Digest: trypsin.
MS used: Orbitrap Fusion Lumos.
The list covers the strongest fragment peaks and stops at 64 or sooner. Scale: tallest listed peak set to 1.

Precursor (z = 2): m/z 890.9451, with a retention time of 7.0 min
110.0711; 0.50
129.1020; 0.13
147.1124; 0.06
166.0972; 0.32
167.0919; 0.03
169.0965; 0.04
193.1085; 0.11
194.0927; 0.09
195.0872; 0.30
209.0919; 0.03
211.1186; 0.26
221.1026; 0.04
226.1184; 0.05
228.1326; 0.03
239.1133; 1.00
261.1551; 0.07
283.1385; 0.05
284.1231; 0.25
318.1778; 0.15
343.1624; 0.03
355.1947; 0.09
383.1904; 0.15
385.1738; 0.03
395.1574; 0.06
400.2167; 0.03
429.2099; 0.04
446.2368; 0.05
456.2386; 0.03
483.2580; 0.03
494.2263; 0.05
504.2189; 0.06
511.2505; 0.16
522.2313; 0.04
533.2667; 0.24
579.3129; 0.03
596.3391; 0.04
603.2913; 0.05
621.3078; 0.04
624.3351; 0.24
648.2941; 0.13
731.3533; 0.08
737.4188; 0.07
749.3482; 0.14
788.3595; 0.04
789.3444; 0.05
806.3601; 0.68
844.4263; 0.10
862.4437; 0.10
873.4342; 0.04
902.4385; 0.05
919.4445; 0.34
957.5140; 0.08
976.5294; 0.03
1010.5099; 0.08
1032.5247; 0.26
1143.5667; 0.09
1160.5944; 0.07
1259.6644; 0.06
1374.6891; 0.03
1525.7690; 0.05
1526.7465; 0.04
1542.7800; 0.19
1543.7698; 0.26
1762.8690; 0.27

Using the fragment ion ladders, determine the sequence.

For the precursor at m/z 890.9451 in charge state 2+, the neutral mass is 1779.876 Da.

y ladder, starting at 19.018 for water plus a proton, read from the C-terminus:
y1 147.1124: +128.0946 = K
y2 261.1551: +114.0427 = N
y3 318.1778: +57.0227 = G
y4 446.2368: +128.0590 = Q
y5 533.2667: +87.0299 = S
y6 648.2941: +115.0274 = D
y8 806.3601: +158.0660 = a mass that would fit A + S, or G + T
y9 919.4445: +113.0844 = L/I
y10 1032.5247: +113.0802 = L/I
y11 1160.5944: +128.0697 = Q
y12 1259.6644: +99.0700 = V
y13 1374.6891: +115.0247 = D
y15 1542.7800: +168.0909 = a mass that would fit A + P
Step from the final y ion to the whole peptide (MH+): 238.10 = a mass that would fit H + T

With a proton (1.007) as the starting point, the b ladder from the N-terminus reads:
b2 239.1133: +238.1060 = a mass that would fit H + T
b? 522.2313: +283.1180 = a mass that would fit P + W
b? 621.3078: +99.0765 = V
b? 749.3482: +128.0404 = Q
b? 862.4437: +113.0955 = L/I

Together the steps give (238.1060 Da)(168.0909 Da)DVQLL(158.0660 Da)DSQGNK, with each open stretch written as its mass. Leu and Ile weigh the same, so both are written L.

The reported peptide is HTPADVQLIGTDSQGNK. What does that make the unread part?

238.1060 = HT (calculated 238.107)
168.0909 = PA (calculated 168.090)
158.0660 = GT (calculated 158.069)
Peptide mass: 1779.875 Da (calculated).

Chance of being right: 0.99
Fragment ions: 110.0711: Imm-H; 129.1020: y1-H2O; 147.1124: y1; 169.0965: PA internal; 211.1186: a2; 221.1026: b2-H2O; 228.1326: VQ internal; 239.1133: b2; 261.1551: y2; 284.1231: PAD internal; 318.1778: y3; 343.1624: DVQ internal; 383.1904: PADV internal; 385.1738: TPAD internal; 429.2099: y4-NH3; 446.2368: y4; 504.2189: b5-H2O; 511.2505: PADVQ internal; 522.2313: b5; 533.2667: y5; 603.2913: b6-H2O; 621.3078: b6; 624.3351: PADVQL internal; 648.2941: y6; 731.3533: b7-H2O; 749.3482: b7; 788.3595: y8-H2O; 789.3444: y8-NH3; 806.3601: y8; 844.4263: b8-H2O; 862.4437: b8; 919.4445: y9; 957.5140: b9-H2O; 1032.5247: y10; 1143.5667: y11-NH3; 1160.5944: y11; 1259.6644: y12; 1374.6891: y13; 1525.7690: y15-NH3; 1542.7800: y15